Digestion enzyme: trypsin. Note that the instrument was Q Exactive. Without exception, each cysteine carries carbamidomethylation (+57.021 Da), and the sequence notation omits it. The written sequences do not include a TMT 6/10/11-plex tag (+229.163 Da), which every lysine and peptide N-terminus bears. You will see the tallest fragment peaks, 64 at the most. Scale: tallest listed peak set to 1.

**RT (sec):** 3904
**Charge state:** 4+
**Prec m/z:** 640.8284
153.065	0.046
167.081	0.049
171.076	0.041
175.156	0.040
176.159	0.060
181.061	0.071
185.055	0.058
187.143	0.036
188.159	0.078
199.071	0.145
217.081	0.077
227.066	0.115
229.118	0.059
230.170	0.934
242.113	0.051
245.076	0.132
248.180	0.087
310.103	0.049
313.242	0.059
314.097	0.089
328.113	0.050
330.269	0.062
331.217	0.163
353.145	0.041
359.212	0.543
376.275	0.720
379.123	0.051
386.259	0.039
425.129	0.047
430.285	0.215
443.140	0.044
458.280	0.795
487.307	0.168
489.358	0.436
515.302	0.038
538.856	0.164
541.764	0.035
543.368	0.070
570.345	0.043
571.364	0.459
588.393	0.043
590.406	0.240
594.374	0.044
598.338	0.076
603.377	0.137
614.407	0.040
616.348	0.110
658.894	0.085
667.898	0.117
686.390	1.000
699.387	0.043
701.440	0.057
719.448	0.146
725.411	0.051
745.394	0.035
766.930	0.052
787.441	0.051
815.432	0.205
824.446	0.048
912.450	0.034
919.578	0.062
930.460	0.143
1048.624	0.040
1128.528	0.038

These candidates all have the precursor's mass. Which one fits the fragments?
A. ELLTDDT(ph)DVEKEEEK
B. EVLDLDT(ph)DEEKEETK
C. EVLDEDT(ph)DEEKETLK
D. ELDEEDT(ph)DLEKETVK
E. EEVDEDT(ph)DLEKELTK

The answer is C. b and y ions matched in the spectrum: 2 for A, 5 for B, 14 for C, 2 for D and 6 for E.

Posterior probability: 99%
Marked peaks: [(217.081, "internal DE-CO"), (227.066, "internal DE-H2O"), (229.118, "internal LD"), (230.170, "whole tag"), (245.076, "internal DE"), (331.217, "a1"), (359.212, "b1"), (376.275, "y1"), (430.285, "a2"), (458.280, "b2"), (487.307, "internal EK"), (489.358, "y2"), (538.856, "y5++"), (543.368, "a3"), (571.364, "b3"), (590.406, "y3"), (594.374, "y6-H2O++"), (598.338, "internal EEK-H2O"), (603.377, "y6++"), (616.348, "internal EEK"), (658.894, "y7-H2O++"), (667.898, "y7++"), (686.390, "b4"), (701.440, "y4-H2O"), (719.448, "y4"), (725.411, "y8++"), (745.394, "internal EEKE"), (766.930, "y9-H3PO4++"), (787.441, "a5"), (815.432, "b5"), (824.446, "y10-H3PO4++"), (912.450, "b6-H2O"), (930.460, "b6"), (1128.528, "b8-H3PO4")]